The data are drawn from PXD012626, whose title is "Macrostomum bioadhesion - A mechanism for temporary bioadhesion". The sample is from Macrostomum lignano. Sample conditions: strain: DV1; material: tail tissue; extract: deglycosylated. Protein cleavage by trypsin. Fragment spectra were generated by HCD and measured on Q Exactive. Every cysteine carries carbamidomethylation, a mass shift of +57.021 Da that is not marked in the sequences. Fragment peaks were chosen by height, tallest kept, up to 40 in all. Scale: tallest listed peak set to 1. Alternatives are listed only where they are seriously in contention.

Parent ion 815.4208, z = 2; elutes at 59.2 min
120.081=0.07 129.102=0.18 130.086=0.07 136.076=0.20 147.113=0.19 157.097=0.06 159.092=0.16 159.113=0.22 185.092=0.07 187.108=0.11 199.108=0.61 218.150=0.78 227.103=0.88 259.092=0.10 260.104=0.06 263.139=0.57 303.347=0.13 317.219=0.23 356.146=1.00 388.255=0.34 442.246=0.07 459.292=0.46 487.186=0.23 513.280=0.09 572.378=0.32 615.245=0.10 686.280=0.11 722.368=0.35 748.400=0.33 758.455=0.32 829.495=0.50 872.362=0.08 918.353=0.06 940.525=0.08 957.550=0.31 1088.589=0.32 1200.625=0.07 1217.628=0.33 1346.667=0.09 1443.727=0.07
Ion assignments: 129.102 is y1-H2O+; 130.086 is y1-NH3+; 147.113 is y1+; 157.097 is internal SP-CO; 159.092 is immonium W; 159.113 is a2+; 185.092 is internal SP; 187.108 is b2+; 199.108 is internal PE-CO; 218.150 is y2+; 227.103 is internal PE; 259.092 is internal EE; 260.104 is internal MQ; 317.219 is y3+; 356.146 is internal PEE; 388.255 is y4+; 442.246 is internal AWLA; 459.292 is y5+; 487.186 is internal PEEM; 572.378 is y6+; 615.245 is internal PEEMQ; 686.280 is internal PEEMQA; 722.368 is y13++; 758.455 is y7+; 829.495 is y8+; 940.525 is y9-NH3+; 957.550 is y9+; 1088.589 is y10+; 1217.628 is y11+; 1346.667 is y12+; 1443.727 is y13+
Proposed peptide: VSPEEMQAWLAAVAK
Reliability: almost certain, 99%
Modifications: none
Molecular formula: C73H116N18O22S
Precursor error: +2.3 ppm
Bonds covered: 13 of 14
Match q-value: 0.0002
Observed mass: 1628.827 Da
Order not fixed by the main ion series: V1-S2